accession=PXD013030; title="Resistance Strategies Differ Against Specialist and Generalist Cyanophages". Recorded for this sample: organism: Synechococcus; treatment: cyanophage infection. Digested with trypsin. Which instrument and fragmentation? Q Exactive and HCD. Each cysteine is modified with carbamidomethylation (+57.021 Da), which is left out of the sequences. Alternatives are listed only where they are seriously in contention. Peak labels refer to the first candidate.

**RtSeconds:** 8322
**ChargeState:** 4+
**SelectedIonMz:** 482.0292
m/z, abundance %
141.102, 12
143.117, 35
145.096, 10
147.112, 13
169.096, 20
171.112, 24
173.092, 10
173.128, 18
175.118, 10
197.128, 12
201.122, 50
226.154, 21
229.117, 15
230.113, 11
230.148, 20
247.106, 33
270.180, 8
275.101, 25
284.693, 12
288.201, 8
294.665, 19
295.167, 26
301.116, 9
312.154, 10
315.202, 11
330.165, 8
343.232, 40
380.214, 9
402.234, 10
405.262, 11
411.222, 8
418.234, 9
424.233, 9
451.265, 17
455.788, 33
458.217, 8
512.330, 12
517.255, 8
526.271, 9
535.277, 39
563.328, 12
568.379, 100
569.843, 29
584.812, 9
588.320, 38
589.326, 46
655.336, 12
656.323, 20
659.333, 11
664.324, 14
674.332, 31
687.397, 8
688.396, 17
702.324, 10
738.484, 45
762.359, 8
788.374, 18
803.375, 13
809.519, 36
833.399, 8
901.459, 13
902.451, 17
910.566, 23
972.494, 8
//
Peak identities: 147.112 [y1], 343.232 [y3], 568.379 [y5], 284.693 [y5^2+], 738.484 [y7], 809.519 [y8], 405.262 [y8^2+], 910.566 [y9], 455.788 [y9^2+], 512.330 [y10^2+], 569.843 [y11^2+], 201.122 [b2], 674.332 [b6], 902.451 [b8], 656.323 [b6-18], 173.128 [a2], 143.117 [int. GI-28], 145.096 [int. TA-28], 171.112 [int. GI], 173.092 [int. TA], 197.128 [int. PV], 226.154 [int. PK], 229.117 [int. ID], 230.113 [int. TAG], 230.148 [int. TK], 312.154 [int. ESI-18], 330.165 [int. ESI]
Putative IDs: {"VTKEESIDLTAGIPKPVK": "98%"}
PTMs: none
Elemental formula: C86H149N21O28
Error: -0.2 ppm
Explained intensity: 55%
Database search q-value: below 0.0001
Order not shown by the fragments: V1-T2, K3-S6, G12-I13, P14-K15, P16-V17